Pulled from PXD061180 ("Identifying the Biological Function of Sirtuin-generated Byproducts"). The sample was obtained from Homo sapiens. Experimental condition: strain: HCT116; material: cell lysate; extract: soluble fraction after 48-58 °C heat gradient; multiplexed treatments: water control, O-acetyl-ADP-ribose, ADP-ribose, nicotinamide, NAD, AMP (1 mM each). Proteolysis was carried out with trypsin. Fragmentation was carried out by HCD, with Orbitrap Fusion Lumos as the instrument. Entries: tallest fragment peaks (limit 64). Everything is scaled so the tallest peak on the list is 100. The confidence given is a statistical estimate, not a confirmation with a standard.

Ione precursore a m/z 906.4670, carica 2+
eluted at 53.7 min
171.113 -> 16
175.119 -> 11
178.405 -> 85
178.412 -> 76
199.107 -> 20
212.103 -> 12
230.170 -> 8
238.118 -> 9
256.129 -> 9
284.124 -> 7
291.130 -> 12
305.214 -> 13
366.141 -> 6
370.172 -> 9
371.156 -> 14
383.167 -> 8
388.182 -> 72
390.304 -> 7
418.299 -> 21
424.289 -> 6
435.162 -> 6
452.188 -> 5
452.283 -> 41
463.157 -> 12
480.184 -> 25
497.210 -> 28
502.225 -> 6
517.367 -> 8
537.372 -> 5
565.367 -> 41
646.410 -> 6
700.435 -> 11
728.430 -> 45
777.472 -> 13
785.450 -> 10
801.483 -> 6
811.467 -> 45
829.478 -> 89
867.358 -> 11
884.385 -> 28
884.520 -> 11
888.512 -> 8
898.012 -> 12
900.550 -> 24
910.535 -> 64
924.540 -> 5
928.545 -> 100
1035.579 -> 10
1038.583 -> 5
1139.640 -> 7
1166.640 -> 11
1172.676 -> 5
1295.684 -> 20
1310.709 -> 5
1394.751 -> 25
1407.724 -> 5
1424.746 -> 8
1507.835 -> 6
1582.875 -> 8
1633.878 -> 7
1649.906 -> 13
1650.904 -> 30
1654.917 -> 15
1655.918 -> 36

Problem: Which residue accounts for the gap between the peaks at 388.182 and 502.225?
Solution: Gap 114.043: asparagine (N), residue mass 114.043.

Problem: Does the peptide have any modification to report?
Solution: Yes, the peptide is modified: a TMTpro tag on the N-terminus.

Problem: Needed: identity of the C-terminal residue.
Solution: It is asparagine (N).

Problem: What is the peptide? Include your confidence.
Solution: (+304.21)-FLYTVPNGNNPTGN - 99%

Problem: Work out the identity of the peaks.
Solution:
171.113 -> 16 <int. PT-CO>
175.119 -> 11 <?>
178.405 -> 85 <?>
178.412 -> 76 <?>
199.107 -> 20 <int. PT>
212.103 -> 12 <int. PN>
230.170 -> 8 <?>
238.118 -> 9 <int. PTG-H2O>
256.129 -> 9 <int. PTG>
284.124 -> 7 <?>
291.130 -> 12 <y3>
305.214 -> 13 <whole tag>
366.141 -> 6 <?>
370.172 -> 9 <y4-H2O>
371.156 -> 14 <y4-NH3>
383.167 -> 8 <int. PNGN>
388.182 -> 72 <y4>
390.304 -> 7 <?>
418.299 -> 21 <?>
424.289 -> 6 <a1>
435.162 -> 6 <?>
452.188 -> 5 <?>
452.283 -> 41 <b1>
463.157 -> 12 <?>
480.184 -> 25 <?>
497.210 -> 28 <int. PNGNN>
502.225 -> 6 <y5>
517.367 -> 8 <?>
537.372 -> 5 <a2>
565.367 -> 41 <b2>
646.410 -> 6 <?>
700.435 -> 11 <a3>
728.430 -> 45 <b3>
777.472 -> 13 <?>
785.450 -> 10 <?>
801.483 -> 6 <a4>
811.467 -> 45 <b4-H2O>
829.478 -> 89 <b4>
867.358 -> 11 <y9-NH3>
884.385 -> 28 <y9>
884.520 -> 11 <?>
888.512 -> 8 <?>
898.012 -> 12 <?>
900.550 -> 24 <a5>
910.535 -> 64 <b5-H2O>
924.540 -> 5 <?>
928.545 -> 100 <b5>
1035.579 -> 10 <?>
1038.583 -> 5 <?>
1139.640 -> 7 <b7>
1166.640 -> 11 <?>
1172.676 -> 5 <?>
1295.684 -> 20 <?>
1310.709 -> 5 <b9>
1394.751 -> 25 <?>
1407.724 -> 5 <b10-NH3>
1424.746 -> 8 <b10>
1507.835 -> 6 <?>
1582.875 -> 8 <?>
1633.878 -> 7 <?>
1649.906 -> 13 <?>
1650.904 -> 30 <?>
1654.917 -> 15 <?>
1655.918 -> 36 <?>

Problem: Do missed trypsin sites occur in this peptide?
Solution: No site was missed.